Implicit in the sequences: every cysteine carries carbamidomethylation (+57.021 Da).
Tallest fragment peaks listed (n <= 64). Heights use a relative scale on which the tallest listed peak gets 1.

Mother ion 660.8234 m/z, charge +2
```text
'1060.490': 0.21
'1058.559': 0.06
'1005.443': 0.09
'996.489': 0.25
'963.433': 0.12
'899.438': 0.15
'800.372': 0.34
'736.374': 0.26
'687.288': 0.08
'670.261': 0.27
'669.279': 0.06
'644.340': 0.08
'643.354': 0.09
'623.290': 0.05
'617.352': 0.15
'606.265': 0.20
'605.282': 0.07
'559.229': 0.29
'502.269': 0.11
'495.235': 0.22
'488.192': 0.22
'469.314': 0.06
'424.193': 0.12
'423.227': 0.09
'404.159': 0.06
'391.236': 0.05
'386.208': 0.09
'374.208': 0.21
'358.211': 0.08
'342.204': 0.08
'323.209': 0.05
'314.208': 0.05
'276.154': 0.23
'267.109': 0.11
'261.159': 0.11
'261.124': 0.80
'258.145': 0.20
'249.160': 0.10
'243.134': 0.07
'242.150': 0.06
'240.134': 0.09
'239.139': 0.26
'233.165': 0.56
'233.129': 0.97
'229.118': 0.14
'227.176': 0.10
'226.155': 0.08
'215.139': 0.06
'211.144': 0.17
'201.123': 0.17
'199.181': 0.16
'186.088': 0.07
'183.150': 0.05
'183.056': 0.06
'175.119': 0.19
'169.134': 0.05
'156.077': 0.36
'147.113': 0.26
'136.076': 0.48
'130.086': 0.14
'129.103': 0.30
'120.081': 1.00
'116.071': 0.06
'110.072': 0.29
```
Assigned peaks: 156.077 y1 +H, 488.192 y4 +GM[+15.9949]Q, 559.229 y5 +A, 687.288 y6 +Q, 800.372 y7 +L, 963.433 y8 +Y, 1060.490 y9 +P, 261.159 b2 +FL, 358.211 b3 +P, 267.109 y2-17, 424.193 y4-64, 623.290 y6-64, 670.261 y6-17, 736.374 y7-64, 899.438 y8-64, 996.489 y9-64, 233.165 a2, 374.208 internal-LPY, 404.159 internal-QAGM[+15.9949], 502.269 internal-PYLQ, 110.072 immonium H, 120.081 immonium F, 136.076 immonium Y
Interpretation: FLPYLQAGM[+15.9949]QH
Confidence: 99%
PTMs: oxidation on M9 | Formula: C61H89N15O16S | Calculated mass: 1319.6332 Da | Precursor mass error: -0.8 ppm | Cleavages seen: 7 of 10 | Observed mass: 1319.632 Da | Residues the ladder does not order: F1-L2, G8-Q10

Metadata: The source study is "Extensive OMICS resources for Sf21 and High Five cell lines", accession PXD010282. The study's record names Spodoptera frugiperda and Trichoplusia ni. Sample details: strain: Sf21; material: cells; extract: tryptic peptides, high pH reversed-phase prefractionated; method: MaxQuant Andromeda peak list, HCD FTMS. The peptides come from proteins digested with trypsin. The software merged each recognised isotope cluster into one peak at charge 1.